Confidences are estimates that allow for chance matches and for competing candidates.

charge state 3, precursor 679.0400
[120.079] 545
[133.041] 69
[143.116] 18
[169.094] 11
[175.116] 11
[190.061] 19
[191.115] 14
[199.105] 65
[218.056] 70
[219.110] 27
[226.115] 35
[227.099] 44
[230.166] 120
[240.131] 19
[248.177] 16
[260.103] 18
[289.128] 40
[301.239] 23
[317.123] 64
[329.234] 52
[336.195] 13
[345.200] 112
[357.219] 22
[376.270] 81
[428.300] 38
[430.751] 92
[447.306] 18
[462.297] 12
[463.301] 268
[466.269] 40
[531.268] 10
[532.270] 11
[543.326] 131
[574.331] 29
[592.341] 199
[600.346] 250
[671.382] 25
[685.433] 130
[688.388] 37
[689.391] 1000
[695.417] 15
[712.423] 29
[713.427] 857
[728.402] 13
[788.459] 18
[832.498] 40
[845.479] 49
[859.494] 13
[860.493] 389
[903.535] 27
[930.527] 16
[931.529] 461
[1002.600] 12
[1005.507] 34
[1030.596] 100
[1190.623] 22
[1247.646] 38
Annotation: y1 +K[+229.1629] = 376.270, y2 +S = 463.301, y3 +E = 592.341, y4 +P = 689.391, y4++ = 345.200, y5 +V = 788.459, y6 +G = 845.479, y7 +C[+57.0215] = 1005.507, b1 +[+229.1629]-V = 329.234, b2 +V = 428.300, b3 +D = 543.326, b4 +G = 600.346, b5 +I = 713.427, b6 +F = 860.493, b7 +A = 931.529, b8 +V = 1030.596, b9 +C[+57.0215] = 1190.623, b10 +G = 1247.646, y3-H2O = 574.331, y4-H2O = 671.382, y4-H2O++ = 336.195, b5-H2O = 695.417, a1 = 301.239, a5 = 685.433, a6 = 832.498, a7 = 903.535, a8 = 1002.600, int(C[+57.0215]G-CO) = 190.061, int(FA-CO) = 191.115, int(PE-CO) = 199.105, int(C[+57.0215]G) = 218.056, int(FA) = 219.110, int(PE) = 227.099, int(VC[+57.0215]) = 260.103, int(VC[+57.0215]G) = 317.123, F immonium = 120.079, C(cam) immonium = 133.041, whole tag = 230.166
Peptide: [+229.1629]-VVDGIFAVC[+57.0215]GVPESK[+229.1629]
Confidence: confident
Close rivals: nothing close
Modified residues: a TMT 6/10/11-plex tag on the N-terminus, carbamidomethylation on C9 and a TMT 6/10/11-plex tag on K15
Formula: C86[13C]8H153N19[15N]2O26S
Mass error: -12.0 ppm
Matched intensity: 92%
Backbone bonds with an ion: 14 of 14
From protein: Histidine--tRNA ligase, mitochondrial (Hars2, Q99KK9)
Organism: Mus musculus
Precursor neutral mass: 2034.098 Da

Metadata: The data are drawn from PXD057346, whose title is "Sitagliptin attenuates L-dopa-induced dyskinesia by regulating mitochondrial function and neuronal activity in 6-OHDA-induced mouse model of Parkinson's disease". Sample source (organism): Mus musculus. Sample conditions: run type: fraction series; material: striatum; mixed conditions: vehicle + L-dopa and sitagliptin + L-dopa; fraction: fraction 09. Proteolytic enzyme: trypsin. Instrument and fragmentation method: Orbitrap Exploris 240, HCD.